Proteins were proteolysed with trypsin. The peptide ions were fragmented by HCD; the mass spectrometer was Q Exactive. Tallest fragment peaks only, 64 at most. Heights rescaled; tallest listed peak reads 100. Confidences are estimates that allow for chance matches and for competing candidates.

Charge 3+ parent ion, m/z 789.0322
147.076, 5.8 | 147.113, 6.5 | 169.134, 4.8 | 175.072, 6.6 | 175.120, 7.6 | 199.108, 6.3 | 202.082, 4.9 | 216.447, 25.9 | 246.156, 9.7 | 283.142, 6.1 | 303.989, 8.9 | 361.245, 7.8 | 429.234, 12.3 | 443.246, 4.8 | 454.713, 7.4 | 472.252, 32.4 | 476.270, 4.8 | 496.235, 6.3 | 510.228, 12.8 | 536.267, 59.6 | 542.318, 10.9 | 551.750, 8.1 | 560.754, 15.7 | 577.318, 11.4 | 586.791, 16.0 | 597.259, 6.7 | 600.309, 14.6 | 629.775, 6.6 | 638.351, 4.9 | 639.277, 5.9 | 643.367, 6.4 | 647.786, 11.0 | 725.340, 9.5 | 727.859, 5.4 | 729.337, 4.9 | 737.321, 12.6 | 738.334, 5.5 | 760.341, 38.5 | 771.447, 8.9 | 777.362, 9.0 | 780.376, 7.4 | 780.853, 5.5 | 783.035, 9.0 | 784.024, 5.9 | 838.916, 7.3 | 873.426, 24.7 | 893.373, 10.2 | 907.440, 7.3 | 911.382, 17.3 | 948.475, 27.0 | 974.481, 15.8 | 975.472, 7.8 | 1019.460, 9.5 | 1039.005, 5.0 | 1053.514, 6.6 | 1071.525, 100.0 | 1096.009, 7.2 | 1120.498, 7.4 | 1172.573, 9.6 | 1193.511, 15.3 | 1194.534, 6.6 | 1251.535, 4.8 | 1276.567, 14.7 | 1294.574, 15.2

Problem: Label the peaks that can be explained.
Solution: 175.120: y1, 246.156: y2, 472.252: y4, 600.309: y5, 760.341: y6, 873.426: y7, 974.481: y8, 1071.525: y9, 536.267: y9^2+, 1172.573: y10, 586.791: y10^2+, 727.859: y13^2+, 175.072: b2, 737.321: b7, 911.382: b9, 1193.511: b12, 597.259: b12^2+, 1294.574: b13, 647.786: b13^2+, 1053.514: y9-H2O, 893.373: b9-H2O, 1276.567: b13-H2O, 639.277: b13-NH3^2+, 147.076: a2, 783.035: precursor-H2O^3+, 199.108: int(TP), 283.142: int(PGQ)

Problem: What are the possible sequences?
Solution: SSPVNDHSSPGQTPTLC(cam)QPEAR (prob. 99%)

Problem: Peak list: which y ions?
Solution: y1, y2, y4, y5, y6, y7, y8, y9, y10 and y13.

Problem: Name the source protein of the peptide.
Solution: Centrosomal protein of 170 kDa (CEP170, A0A3Q1MBV9), residues 1584 to 1605.

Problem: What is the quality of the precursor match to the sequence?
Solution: A theoretical m/z of 789.0328 puts the error at -0.7 ppm.

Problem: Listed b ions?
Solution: b2, b7, b9, b12 and b13.